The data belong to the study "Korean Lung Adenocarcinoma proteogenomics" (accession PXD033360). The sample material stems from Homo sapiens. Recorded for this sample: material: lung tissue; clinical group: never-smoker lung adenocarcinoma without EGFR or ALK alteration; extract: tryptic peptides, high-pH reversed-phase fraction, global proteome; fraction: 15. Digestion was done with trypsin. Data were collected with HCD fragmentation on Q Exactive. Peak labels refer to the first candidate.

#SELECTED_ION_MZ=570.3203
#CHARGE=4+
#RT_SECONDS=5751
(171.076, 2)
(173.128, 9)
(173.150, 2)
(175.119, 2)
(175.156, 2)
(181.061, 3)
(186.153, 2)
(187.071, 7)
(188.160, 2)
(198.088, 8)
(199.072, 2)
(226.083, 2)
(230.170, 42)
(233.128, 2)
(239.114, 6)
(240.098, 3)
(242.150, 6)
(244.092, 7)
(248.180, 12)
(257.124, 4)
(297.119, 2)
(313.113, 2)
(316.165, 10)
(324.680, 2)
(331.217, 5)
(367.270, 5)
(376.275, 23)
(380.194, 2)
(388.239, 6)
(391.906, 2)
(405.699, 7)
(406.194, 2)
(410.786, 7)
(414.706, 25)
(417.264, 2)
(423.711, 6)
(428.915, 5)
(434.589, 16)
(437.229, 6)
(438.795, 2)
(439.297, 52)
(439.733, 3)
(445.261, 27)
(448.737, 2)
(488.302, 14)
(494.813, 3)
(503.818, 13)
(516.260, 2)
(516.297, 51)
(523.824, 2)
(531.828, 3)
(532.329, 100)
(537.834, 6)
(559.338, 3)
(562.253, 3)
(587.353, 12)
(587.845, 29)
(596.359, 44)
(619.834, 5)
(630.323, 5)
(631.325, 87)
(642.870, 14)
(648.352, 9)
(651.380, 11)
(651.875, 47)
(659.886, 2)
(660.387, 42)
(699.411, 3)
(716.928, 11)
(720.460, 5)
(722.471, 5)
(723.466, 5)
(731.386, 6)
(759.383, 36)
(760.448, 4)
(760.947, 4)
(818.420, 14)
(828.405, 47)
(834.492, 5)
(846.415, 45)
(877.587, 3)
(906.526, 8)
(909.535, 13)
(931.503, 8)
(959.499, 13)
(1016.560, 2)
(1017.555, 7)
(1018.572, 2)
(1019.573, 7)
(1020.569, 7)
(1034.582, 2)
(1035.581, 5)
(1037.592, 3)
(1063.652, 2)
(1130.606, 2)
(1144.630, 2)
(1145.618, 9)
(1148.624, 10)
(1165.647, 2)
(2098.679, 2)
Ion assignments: 376.275 = y1 +K(+229.16), 367.270 = y2++ +K(+229.16), 410.786 = y3++ +S, 877.587 = y4 +G, 439.297 = y4++, 503.818 = y5++ +E, 1063.652 = y6 +G, 532.329 = y6++, 596.359 = y7++ +Q, 660.387 = y8++ +Q, 716.928 = y9++ +L, 760.448 = y10++ +S, 331.217 = b1 +(+229.16)-T, 388.239 = b2 +G, 445.261 = b3 +G, 516.297 = b4 +A, 631.325 = b5 +D, 759.383 = b6 +Q, 846.415 = b7 +S, 959.499 = b8 +L, 494.813 = y5-H2O++, 587.353 = y7-H2O++, 587.845 = y7-NH3++, 651.380 = y8-H2O++, 651.875 = y8-NH3++, 828.405 = b7-H2O, 417.264 = a3, 488.302 = a4, 731.386 = a6, 818.420 = a7, 931.503 = a8, 187.071 = int. AD, 242.150 = int. LQ, 244.092 = int. DQ, 257.124 = int. QQ, 230.170 = intact tag, 760.947 = y10++ iso1
Peptide call: (+229.16)-TGGADQSLQQGEGSK(+229.16)K(+229.16) (99%)
Chemical formula: C87[13C]12H167N24[15N]3O33; Error: -0.5 ppm; Bond coverage: 15 of 15; Protein match: Signal recognition particle 19 kDa protein (SRP19, P09132); Protein positions: 122-137; Taxon: Homo sapiens; Observed mass: 2277.252 Da; Stretches of unproven order: none